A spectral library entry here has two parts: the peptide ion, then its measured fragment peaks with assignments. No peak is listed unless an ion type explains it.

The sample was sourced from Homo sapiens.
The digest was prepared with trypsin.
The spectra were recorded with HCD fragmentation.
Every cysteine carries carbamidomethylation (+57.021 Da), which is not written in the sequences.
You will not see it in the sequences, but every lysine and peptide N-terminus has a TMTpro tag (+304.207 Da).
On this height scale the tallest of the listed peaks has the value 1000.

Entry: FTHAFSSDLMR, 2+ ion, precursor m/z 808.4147
1197.585: 173 b_8
1164.544: 308 y_10
1063.497: 291 y_9
926.437: 319 y_8
855.401: 192 y_7
761.426: 176 b_4
708.333: 127 y_6
690.390: 239 b_3
662.393: 85 a_3
621.299: 80 y_5
599.296: 394 b_8++
553.331: 219 b_2
454.751: 84 b_5++
452.284: 356 b_1
424.289: 220 a_1
419.243: 1000 y_3
306.159: 83 y_2
305.215: 192 whole tag
289.133: 101 y_2-NH3
239.114: 79 internal-TH
175.119: 650 y_1
158.092: 89 y_1-NH3
110.071: 199 H immonium
Conf.: 0.99